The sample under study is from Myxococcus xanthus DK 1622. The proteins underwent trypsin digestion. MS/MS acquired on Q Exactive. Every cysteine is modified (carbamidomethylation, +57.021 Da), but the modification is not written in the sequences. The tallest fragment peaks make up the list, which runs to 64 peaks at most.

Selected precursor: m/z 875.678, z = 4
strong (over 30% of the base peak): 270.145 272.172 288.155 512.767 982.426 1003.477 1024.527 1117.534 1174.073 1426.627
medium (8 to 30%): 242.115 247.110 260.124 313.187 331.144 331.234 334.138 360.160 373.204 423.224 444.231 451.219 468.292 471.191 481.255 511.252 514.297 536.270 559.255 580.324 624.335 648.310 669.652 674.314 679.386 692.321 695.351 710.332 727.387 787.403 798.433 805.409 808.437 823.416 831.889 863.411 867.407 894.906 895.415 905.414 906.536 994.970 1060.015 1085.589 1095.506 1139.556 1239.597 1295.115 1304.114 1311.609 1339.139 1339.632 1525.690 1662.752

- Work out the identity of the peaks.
  331.234 y3 +IAK
468.292 y4 +H
727.387 y6 +CV
798.433 y7 +A
1024.527 y9 +PE
512.767 y9++
1139.556 y10 +D
1311.609 y12 +GD
1426.627 y13 +N[Deamidated]
1525.690 y14 +V
1662.752 y15 +H
831.889 y15++
905.414 y16++ +F
1003.477 y18++ +PV
1060.015 y19++ +I
1117.534 y20++ +D
1174.073 y21++ +L
1239.597 y22++ +M
1339.139 y24++ +AQ
288.155 b3 +SSL
451.219 b4 +Y
710.332 b7 +STA
823.416 b8 +I
994.970 y18-NH3++
1295.115 y23-NH3++
270.145 b3-H2O
692.321 b7-H2O
805.409 b8-H2O
423.224 a4
242.115 internal STA-H2O
260.124 internal STA
313.187 internal IAQ
331.144 internal AQM
360.160 internal MLD
444.231 internal IAQM
481.255 internal PVFH
580.324 internal PVFHV
695.351 internal PVFHVN[Deamidated]
1339.632 y24++ M+1

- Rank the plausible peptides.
  SSLYSTAIAQMLDIPVFHVN[Deamidated]GDDPEACVHIAK
Estimated confidence: confident, 98%